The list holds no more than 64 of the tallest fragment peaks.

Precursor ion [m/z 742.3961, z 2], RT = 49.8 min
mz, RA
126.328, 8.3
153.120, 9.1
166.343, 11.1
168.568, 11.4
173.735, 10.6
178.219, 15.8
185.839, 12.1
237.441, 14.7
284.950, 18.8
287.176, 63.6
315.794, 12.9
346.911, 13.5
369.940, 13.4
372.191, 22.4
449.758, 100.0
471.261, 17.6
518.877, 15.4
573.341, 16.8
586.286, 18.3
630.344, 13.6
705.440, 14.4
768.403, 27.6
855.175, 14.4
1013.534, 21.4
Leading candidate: (pyro)-QIFVDLPDIRER (90%)
Mods: cyclisation to pyroglutamate on the N-terminus
Elemental formula: C67H106N18O20
Error: -3.7 ppm
Share of listed intensity explained: 48%
Species: Flavobacterium johnsoniae
Fragment matches: 573.341 is y4, 449.758 is y7^2+, 1013.534 is y8, 630.344 is y10^2+, 372.191 is b3, 471.261 is b4, 586.286 is b5, 768.403 is y6-NH3

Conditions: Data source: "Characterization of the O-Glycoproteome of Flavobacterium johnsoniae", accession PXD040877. The sample was sourced from Flavobacterium johnsoniae UW101. Recorded for this sample: strain: UW101; extract: SDS-PAGE gel bands, trypsin digest. The digestion used trypsin. The spectra were recorded on Orbitrap Fusion Lumos.